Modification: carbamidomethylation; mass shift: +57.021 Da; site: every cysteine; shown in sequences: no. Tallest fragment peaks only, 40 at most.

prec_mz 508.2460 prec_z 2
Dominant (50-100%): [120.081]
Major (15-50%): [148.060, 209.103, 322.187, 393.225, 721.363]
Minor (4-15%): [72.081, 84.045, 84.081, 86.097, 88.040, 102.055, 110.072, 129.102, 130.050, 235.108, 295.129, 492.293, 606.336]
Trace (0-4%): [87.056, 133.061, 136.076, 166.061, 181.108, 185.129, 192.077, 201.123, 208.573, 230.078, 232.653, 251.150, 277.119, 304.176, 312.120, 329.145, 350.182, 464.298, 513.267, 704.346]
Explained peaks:
72.081	immonium V
84.045	immonium E-H2O
86.097	immonium L/I
87.056	immonium N
88.040	immonium D
102.055	immonium E
110.072	immonium H
120.081	immonium F
130.050	y1-H2O
148.060	y1
181.108	a2
185.129	internal-LA
209.103	b2
230.078	internal-ND
251.150	internal-HL
277.119	y2-H2O
295.129	y2
304.176	b3-H2O
322.187	b3
329.145	internal-VND
393.225	b4
464.298	a5
492.293	b5
606.336	b6
721.363	b7
Peptide candidates:
1. AHLAVNDFE (prob. 0.99)
Modified residues: none | Elemental formula: C45H66N12O15 | Precursor mass error: +0.4 ppm | Explained intensity: 88% | Backbone bonds with an ion: 7 of 8 | Protein: Peptidyl-prolyl cis-trans isomerase FKBP4 (FKBP4, Q02790) | Order not fixed by the main ion series: A1-H2

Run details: The sample analysed here came from Homo sapiens. Conditions of this sample: strain: HEK 293T cells (expression host); material: purified recombinant Sgk3 protein; extract: GluC digest. The protein sample was treated with Glu-C for digestion. The data come from Q Exactive. Multiply charged fragments may be listed at their singly charged m/z, since the data were charge-deconvoluted.